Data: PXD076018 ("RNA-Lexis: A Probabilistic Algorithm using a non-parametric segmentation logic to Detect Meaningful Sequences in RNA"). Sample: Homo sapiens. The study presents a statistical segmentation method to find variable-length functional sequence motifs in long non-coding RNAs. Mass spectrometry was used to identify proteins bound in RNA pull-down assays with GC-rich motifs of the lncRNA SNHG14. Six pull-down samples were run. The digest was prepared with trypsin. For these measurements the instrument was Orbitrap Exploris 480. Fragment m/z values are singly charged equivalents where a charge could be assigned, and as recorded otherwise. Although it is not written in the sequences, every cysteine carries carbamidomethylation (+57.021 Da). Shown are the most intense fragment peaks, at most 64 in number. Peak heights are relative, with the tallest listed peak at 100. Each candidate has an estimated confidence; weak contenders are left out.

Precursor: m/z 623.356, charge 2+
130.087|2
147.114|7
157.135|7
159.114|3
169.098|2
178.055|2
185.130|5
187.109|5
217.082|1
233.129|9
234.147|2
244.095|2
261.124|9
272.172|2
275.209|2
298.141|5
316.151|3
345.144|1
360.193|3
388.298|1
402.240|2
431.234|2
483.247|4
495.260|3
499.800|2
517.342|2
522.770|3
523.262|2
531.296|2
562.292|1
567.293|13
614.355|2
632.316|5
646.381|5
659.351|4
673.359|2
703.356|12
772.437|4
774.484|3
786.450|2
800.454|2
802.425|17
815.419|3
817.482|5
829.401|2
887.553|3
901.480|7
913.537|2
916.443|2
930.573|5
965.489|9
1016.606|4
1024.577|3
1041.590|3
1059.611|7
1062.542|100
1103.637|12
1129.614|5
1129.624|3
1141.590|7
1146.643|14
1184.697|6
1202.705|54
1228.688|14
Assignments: 147.114 -> y1 +K, 275.209 -> y2 +K, 388.298 -> y3 +L, 517.342 -> y4 +E, 646.381 -> y5 +E, 817.482 -> y6 +K[+43.0058], 930.573 -> y7 +L, 1059.611 -> y8 +E, 1146.643 -> y9 +S, 187.109 -> b2 +VS, 316.151 -> b3 +E, 130.087 -> y1-NH3, 800.454 -> y6-NH3, 913.537 -> y7-NH3, 1129.614 -> y9-NH3, 169.098 -> b2-H2O, 298.141 -> b3-H2O, 159.114 -> a2, 614.355 -> p-H2O^2
Call: VSELK[+43.0058]EELKK
P(correct): 90%
Mods: carbamylation on K5
Molecular formula: C54H96N14O19
Explained intensity: 19%
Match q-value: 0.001
From protein: Heterogeneous nuclear ribonucleoprotein U (HNRNPU, Q00839)
Location: 13-22